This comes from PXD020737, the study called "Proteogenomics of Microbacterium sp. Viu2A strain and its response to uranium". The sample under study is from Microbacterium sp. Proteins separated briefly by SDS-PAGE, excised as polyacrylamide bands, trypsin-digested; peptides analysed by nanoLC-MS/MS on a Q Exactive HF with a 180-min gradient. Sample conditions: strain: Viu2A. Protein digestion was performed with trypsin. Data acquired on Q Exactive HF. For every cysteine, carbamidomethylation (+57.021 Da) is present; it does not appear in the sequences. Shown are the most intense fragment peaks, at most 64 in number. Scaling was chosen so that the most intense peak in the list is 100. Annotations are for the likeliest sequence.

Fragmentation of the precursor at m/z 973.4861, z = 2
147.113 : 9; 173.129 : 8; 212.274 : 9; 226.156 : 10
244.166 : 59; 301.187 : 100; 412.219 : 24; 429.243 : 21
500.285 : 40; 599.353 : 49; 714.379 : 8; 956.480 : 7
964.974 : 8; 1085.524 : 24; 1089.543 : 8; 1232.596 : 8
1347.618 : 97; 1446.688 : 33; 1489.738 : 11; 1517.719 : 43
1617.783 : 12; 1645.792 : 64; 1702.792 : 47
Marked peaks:
147.113: y1 +K
244.166: y2 +P
301.187: y3 +G
429.243: y4 +Q
500.285: y5 +A
599.353: y6 +V
714.379: y7 +D
1089.543: y10 +VEF
956.480: b8
1085.524: b9 +E
1232.596: b10 +F
1347.618: b11 +D
1446.688: b12 +V
1517.719: b13 +A
1645.792: b14 +Q
1702.792: b15 +G
226.156: y2-H2O
412.219: y4-NH3
173.129: a2
1489.738: a13
1617.783: a14
964.974: precursor-NH3++
Leading candidate: SLEENQRVEFDVAQGPK
Match confidence: 99%
Next best: nothing close
PTMs: none; Elemental formula: C83H132N24O30; Monoisotopic mass: 1944.9541 Da; Mass error: +1.8 ppm; Bond coverage: 10 of 16; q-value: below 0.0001; Protein: Cold-shock protein (NMQ05_00255, A0ACD4B6E2); Location: 42-58; Measured neutral mass: 1944.958 Da; Residues whose order the peaks leave open: S1-R7